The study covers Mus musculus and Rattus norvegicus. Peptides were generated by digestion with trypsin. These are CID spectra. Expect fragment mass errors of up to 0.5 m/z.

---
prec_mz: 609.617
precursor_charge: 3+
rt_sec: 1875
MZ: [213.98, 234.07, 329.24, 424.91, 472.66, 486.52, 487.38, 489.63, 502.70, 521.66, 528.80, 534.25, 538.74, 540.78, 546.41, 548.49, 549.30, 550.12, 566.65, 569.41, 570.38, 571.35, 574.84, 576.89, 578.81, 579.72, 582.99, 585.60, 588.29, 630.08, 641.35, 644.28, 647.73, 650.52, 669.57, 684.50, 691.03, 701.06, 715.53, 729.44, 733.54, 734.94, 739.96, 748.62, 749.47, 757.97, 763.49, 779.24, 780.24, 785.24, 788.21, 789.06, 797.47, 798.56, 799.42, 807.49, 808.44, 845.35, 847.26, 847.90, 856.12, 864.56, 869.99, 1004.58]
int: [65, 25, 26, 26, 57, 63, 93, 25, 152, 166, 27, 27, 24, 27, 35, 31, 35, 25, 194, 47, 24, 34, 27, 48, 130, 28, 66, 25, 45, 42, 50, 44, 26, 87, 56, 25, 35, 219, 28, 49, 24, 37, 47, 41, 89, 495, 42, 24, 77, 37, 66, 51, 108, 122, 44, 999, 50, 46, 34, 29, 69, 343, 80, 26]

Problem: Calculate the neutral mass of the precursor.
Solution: With 1.00728 as the proton mass, (m/z − 1.00728) × 3 = 1825.829 Da.

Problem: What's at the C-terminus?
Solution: K = lysine.

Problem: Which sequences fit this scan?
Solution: VNVNTEETFSDNKDSK (prob. 99%)

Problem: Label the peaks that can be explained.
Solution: 234.07 [y(2)], 521.66 [y(9)(2+)], 650.52 [y(11)(2+)], 701.06 [y(12)(2+)], 739.96 [b(13)(2+)], 757.97 [y(13)(2+)], 797.47 [b(14)(2+)], 798.56 [y(14)-H2O(2+)], 807.49 [y(14)(2+)], 864.56 [y(15)(2+)]

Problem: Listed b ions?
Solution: b13 and b14.

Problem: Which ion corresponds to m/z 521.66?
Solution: The identity of the m/z 521.66 peak is y(9)(2+): the last 9 residues (TFSDNKDSK), charge 2+.

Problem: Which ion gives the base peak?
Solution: m/z: 807.49 | Ion: y(14)(2+) | Description: the last 14 residues (VNTEETFSDNKDSK), charge 2+